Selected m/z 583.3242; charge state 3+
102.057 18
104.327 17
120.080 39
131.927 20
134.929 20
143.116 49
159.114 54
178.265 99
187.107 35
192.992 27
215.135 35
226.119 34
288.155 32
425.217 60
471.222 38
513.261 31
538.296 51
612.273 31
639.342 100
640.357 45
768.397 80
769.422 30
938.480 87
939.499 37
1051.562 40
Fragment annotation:
ion	m/z
y3 +YSR	425.217
y4 +L	538.296
y5 +T	639.342
y6 +E	768.397
y8 +GL	938.480
y9 +L	1051.562
b2 +SV	187.107
b3 +T	288.155
b5 +PQ	513.261
a2	159.114
internal-PQ	226.119
Matches:
  SVTPQLALGLETLYSR (confidence 99%)
Modifications: none
Calculated monoisotopic mass: 1746.9516 Da
Share of listed intensity explained: 54%
Bonds covered: 9 of 15
Measured neutral mass: 1746.951 Da
Cleavage: one end was not made by the enzyme
Residues the ladder does not order: S1-V2, P4-Q5, L6-A7, G9-L10, Y14-R16

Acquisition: Sample details: organism: Saccharomyces cerevisiae. The sample was digested using trypsin. Precursors were fragmented using HCD.